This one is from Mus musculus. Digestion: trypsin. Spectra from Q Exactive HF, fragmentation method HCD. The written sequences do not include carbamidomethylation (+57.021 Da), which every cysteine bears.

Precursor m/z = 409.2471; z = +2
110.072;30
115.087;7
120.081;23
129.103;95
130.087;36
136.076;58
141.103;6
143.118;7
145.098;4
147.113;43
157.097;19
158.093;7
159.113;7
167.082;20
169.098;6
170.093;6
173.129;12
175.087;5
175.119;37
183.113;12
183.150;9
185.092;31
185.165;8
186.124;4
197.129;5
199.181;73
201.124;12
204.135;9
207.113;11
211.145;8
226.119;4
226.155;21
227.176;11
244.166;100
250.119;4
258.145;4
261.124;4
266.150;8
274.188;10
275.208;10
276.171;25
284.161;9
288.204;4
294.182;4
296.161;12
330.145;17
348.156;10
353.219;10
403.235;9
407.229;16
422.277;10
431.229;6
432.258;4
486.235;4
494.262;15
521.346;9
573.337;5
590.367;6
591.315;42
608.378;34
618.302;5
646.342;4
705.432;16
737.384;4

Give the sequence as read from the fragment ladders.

Precursor m/z 409.2471 at 2+ works out to 816.480 Da neutral mass.

y series, reading in from the C-terminus, initial value water plus a proton (19.018):
y1 147.113: +128.095 = K
y2 244.166: +97.053 = P
y3 407.229: +163.063 = Y
y4 494.262: +87.033 = S
y5 591.315: +97.053 = P
Last y ion to whole peptide (MH+): 226.17 = possibly L/I + L/I

The steps fix [226.17 Da]PSYPK, where a mass stands for residues that they leave open.

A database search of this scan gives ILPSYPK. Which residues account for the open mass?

IL accounts for the 226.17 gap (calc. 226.168).
Its calculated mass is 816.475 Da, and the precursor gives 816.480.

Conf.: 0.99
Peak labels: 129.103 y1-H2O+, 130.087 y1-NH3+, 136.076 immonium Y, 147.113 y1+, 199.181 a2+, 226.155 y2-H2O+, 227.176 b2+, 244.166 y2+, 296.161 y5++, 330.145 internal-PSY-H2O, 348.156 internal-PSY, 407.229 y3+, 494.262 y4+, 591.315 y5+